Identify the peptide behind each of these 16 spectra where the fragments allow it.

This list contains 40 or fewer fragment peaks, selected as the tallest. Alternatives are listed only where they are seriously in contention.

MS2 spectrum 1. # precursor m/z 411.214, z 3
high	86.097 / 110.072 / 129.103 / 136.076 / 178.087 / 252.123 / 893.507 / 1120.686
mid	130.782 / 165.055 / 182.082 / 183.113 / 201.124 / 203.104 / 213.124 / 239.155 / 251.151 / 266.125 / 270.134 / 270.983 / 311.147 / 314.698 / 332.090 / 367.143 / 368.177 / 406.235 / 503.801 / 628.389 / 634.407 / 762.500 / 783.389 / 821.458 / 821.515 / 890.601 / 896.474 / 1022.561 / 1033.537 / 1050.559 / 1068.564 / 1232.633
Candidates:
1) RSRRDELHY, probability 0.25
Assigned peaks:
L/I immonium	86.097
Y immonium	136.076
H immonium	110.072
b8	1050.559
a8	1022.561
y1	182.082
b8-NH3	1033.537
b6-NH3	783.389
b7-NH3	896.474

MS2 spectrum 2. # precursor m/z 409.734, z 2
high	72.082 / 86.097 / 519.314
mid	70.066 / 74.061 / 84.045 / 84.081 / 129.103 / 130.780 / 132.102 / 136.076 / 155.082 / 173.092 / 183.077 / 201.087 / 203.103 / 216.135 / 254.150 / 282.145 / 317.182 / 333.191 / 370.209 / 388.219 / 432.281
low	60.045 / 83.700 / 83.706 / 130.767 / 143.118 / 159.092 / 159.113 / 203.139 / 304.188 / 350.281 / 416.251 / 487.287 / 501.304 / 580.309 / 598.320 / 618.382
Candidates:
1) EAVSKTAL, probability 0.98
Modifications: none | Share of listed intensity explained: 73% | Taxon: Homo sapiens | Residues whose order the peaks leave open: E1-A2
Assigned peaks:
V immonium	72.082
L/I immonium	86.097
y5	519.314
y1	132.102
a2	173.092
K-NH3 immonium	84.081
SK internal	216.135
b2-H2O	183.077
E-H2O immonium	84.045
SKTA internal	388.219
y4	432.281
b2	201.087
SKT internal	317.182
T immonium	74.061
b3-H2O	282.145
y6	618.382
y5-H2O	501.304
y3	304.188
y2	203.139
b6-H2O	598.320
VSKT internal	416.251
S immonium	60.045

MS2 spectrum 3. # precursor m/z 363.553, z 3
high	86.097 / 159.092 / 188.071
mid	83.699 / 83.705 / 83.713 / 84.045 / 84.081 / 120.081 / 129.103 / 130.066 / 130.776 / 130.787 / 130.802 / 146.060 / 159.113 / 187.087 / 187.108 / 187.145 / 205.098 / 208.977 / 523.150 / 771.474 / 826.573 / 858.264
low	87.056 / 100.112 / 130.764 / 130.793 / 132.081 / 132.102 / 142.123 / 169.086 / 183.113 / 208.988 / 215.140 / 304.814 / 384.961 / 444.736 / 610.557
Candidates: unassigned

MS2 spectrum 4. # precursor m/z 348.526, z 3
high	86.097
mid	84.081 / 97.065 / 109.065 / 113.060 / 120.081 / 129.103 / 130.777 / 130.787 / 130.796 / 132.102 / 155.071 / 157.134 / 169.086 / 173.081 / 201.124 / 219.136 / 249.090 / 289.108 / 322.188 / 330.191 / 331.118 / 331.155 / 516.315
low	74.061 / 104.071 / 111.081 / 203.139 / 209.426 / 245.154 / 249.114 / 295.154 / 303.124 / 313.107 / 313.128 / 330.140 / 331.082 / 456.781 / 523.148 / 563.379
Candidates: unidentified

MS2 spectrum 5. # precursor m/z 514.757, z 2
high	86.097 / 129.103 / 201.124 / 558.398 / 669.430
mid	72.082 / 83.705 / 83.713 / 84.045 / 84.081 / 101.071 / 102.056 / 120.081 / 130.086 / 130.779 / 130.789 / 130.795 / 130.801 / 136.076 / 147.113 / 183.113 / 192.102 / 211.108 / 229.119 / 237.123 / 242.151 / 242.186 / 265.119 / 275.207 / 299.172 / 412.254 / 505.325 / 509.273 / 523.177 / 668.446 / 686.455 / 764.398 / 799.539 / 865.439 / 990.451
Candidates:
1) YTFDGALNK, probability 0.65
Assigned peaks:
L/I immonium	86.097
y1-H2O	129.103
K-NH3 immonium	84.081
Y immonium	136.076
y1	147.113
a2	237.123
F immonium	120.081
y1-NH3	130.086
GAL internal	242.151
y7	764.398
b2	265.119
y8	865.439
ALN internal	299.172

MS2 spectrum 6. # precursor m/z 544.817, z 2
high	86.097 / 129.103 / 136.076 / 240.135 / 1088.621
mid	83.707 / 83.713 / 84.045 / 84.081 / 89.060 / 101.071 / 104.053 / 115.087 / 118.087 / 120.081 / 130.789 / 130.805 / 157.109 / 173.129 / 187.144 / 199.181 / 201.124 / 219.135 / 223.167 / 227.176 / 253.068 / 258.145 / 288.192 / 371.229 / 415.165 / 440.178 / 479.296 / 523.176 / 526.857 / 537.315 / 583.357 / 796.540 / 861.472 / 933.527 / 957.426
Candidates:
1) RALELIRSM, probability 0.35
Assigned peaks:
L/I immonium	86.097
p	1088.621
E-H2O immonium	84.045
b5	583.357
M immonium	104.053
y7	861.472

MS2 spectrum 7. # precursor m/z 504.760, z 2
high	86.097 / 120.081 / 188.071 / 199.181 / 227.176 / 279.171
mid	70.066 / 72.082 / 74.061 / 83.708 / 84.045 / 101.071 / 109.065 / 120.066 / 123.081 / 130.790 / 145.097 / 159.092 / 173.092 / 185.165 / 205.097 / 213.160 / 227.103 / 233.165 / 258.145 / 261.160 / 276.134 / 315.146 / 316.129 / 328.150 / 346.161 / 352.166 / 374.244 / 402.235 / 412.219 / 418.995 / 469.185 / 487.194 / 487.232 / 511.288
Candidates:
1) TASGIVFQW, probability 0.65
Assigned peaks:
F immonium	120.081
L/I immonium	86.097
y1	205.097
V immonium	72.082
a2	145.097
b2	173.092
Q immonium	101.071
W immonium	159.092
b6-H2O	511.288
y2-NH3	316.129
Q-NH3 immonium	84.045
y2-H2O	315.146
a1	74.061
b5-H2O	412.219
SGI internal	258.145

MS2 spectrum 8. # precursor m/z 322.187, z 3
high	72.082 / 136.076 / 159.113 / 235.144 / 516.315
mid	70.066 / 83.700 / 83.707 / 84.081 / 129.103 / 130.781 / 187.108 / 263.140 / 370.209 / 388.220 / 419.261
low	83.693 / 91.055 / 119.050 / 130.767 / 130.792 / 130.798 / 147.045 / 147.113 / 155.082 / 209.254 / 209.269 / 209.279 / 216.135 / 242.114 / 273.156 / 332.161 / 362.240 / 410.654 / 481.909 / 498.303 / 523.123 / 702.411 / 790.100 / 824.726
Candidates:
1) YVSVPGSKK, probability 0.99
Modifications: none | Share of listed intensity explained: 83% | Taxon: Homo sapiens | Residues whose order the peaks leave open: Y1-V2, S3-V4, S7-K8
Assigned peaks:
Y immonium	136.076
VS-CO internal	159.113
y5	516.315
V immonium	72.082
a2	235.144
P immonium	70.066
y1-H2O	129.103
VS internal	187.108
y4	419.261
PGSK internal	370.209
K-NH3 immonium	84.081
b2	263.140
b3-H2O	332.161
SK internal	216.135
y1	147.113
PGS internal	242.114
y7	702.411
y3	362.240
y5-H2O	498.303
PG internal	155.082
GSK internal	273.156

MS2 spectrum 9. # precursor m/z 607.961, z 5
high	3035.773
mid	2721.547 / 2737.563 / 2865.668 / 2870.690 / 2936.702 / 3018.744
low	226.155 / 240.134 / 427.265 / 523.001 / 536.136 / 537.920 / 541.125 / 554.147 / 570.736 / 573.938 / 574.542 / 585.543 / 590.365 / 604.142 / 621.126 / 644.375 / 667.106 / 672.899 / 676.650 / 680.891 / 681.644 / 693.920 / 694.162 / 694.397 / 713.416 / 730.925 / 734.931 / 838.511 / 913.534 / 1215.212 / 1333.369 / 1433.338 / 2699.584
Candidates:
1) VAKQEKKKKKTGRAKRRMQYNRRF, probability 0.60
Assigned peaks:
p	3035.773
y23	2936.702
b23	2870.690
y22	2865.668
y21	2737.563
y22^5+	573.938
y22^2+	1433.338
b4	427.265

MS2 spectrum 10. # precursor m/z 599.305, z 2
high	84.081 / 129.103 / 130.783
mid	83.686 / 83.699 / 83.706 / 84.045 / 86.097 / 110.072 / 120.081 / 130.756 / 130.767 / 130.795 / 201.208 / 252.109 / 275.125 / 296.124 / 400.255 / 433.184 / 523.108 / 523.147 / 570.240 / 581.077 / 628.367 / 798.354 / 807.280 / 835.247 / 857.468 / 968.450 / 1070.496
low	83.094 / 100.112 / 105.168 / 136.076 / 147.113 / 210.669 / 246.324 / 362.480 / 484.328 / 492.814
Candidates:
1) KTAVIDHHNY, probability 0.99
Modifications: none | Share of listed intensity explained: 42% | Taxon: Homo sapiens | Residues whose order the peaks leave open: K1-T2, A3-V4, I5-D6, N9-Y10
Assigned peaks:
K-NH3 immonium	84.081
H immonium	110.072
y8	968.450
y4	570.240
y3	433.184
y6	798.354
L/I immonium	86.097
b4	400.255
b6	628.367
y2	296.124
Y immonium	136.076

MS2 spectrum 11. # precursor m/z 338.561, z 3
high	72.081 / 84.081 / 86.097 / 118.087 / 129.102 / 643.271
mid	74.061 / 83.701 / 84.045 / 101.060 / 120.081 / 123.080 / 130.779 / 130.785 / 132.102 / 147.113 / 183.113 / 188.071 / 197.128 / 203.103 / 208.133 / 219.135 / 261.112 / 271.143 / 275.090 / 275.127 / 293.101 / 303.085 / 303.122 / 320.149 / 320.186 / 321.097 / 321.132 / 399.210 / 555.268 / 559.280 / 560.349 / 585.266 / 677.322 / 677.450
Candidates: none found

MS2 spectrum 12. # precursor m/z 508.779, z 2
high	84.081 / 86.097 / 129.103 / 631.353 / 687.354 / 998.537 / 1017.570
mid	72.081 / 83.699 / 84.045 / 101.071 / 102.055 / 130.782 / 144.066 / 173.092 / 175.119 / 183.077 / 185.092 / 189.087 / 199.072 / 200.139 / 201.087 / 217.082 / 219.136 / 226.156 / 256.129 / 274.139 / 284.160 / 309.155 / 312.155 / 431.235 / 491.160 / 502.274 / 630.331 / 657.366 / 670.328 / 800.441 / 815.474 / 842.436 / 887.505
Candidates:
1) EAAATEIRR, probability 0.40
Assigned peaks:
L/I immonium	86.097
y1	175.119
a2	173.092
y8	887.505
y5-NH3	657.366
b2	201.087
E-H2O immonium	84.045
a1	102.055
b2-H2O	183.077
b8	842.436

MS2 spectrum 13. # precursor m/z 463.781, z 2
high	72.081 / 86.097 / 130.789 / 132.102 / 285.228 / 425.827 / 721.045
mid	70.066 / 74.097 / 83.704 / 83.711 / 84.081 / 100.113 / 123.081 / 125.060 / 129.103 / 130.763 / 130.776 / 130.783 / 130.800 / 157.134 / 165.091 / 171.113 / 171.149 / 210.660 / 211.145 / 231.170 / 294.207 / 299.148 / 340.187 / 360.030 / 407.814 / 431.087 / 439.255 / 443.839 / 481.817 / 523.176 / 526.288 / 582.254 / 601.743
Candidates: none found

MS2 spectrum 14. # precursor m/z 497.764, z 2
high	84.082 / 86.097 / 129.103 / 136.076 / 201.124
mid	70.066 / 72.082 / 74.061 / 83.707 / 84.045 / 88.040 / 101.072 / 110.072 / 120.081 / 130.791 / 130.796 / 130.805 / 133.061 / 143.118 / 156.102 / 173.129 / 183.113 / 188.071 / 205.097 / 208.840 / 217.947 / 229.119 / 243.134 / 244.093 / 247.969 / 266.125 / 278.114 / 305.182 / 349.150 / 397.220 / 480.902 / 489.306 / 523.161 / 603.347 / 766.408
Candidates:
1) DIYNAISAK, probability 0.90
Modifications: none | Share of listed intensity explained: 56% | Taxon: Homo sapiens | Residues whose order the peaks leave open: D1-I2, A5-I6, S7-K9
Assigned peaks:
a2	201.124
L/I immonium	86.097
y1-H2O	129.103
Y immonium	136.076
K-NH3 immonium	84.082
y3	305.182
y7	766.408
y6	603.347
b2	229.119
a1	88.040
YNA internal	349.150
YN internal	278.114
y5	489.306

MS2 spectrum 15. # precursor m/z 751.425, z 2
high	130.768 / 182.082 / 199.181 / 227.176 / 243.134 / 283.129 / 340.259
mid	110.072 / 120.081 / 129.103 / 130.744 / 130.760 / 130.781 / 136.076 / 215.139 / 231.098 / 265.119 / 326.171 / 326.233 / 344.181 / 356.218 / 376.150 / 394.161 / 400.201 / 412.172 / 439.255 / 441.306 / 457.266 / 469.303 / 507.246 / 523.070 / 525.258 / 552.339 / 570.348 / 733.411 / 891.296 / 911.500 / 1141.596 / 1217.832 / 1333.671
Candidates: unidentified

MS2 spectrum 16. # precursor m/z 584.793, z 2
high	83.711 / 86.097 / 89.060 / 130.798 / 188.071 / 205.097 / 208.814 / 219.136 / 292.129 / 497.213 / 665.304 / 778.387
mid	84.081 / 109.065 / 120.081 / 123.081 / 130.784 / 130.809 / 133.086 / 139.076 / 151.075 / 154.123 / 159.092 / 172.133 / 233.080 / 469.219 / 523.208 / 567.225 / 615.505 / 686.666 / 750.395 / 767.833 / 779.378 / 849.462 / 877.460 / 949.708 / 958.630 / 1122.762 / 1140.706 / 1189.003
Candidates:
1) (pyro)-QTFHPALVSW, probability 0.95
Modifications: cyclisation to pyroglutamate on the N-terminus | Share of listed intensity explained: 37% | Taxon: Homo sapiens | Residues whose order the peaks leave open: Q1-H4, P5-A6
Assigned peaks:
y1	205.097
y2	292.129
b7	778.387
b4	497.213
L/I immonium	86.097
b6	665.304
b8	877.460
W immonium	159.092
F immonium	120.081
a7	750.395
a8	849.462
a4	469.219

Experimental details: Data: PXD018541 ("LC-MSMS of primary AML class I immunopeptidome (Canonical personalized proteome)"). The material is from Homo sapiens. These peptides were analyzed without prior protease digestion. Mass spectrometer: Q Exactive HF.